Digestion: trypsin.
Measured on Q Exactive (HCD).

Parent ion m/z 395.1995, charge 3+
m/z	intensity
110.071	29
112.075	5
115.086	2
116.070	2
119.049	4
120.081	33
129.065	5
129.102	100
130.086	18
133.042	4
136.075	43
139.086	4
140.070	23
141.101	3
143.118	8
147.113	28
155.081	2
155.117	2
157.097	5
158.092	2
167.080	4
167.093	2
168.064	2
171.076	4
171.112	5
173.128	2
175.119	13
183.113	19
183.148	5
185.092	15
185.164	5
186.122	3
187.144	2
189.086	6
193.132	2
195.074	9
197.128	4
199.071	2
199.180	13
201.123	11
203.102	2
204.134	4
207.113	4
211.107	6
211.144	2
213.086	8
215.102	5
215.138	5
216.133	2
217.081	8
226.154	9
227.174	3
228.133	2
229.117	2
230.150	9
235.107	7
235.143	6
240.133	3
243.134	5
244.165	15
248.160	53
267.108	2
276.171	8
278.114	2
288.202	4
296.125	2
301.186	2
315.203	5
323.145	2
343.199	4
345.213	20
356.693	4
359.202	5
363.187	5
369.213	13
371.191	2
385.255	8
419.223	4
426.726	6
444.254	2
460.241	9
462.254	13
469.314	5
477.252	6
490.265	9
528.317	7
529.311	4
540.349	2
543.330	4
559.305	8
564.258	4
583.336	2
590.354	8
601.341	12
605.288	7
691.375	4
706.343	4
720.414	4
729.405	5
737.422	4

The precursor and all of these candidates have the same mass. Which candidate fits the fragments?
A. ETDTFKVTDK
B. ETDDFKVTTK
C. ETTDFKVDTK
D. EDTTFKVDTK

Chosen: C (ETTDFKVDTK). Count the b and y ions that match: 7 for A, 3 for B, 9 for C and 7 for D.

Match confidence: 99%
Peak labels: 147.113 y1, 248.160 y2, 363.187 y3, 462.254 y4, 590.354 y5, 737.422 y6, 369.213 y6(2+), 426.726 y7(2+), 477.252 y8(2+), 129.102 y1-H2O, 130.086 y1-NH3, 230.150 y2-H2O, 116.070 y2-NH3(2+), 213.086 b2-H2O, 203.102 a2, 343.199 int. KVD, 490.265 int. DFKV, 120.081 imm(F)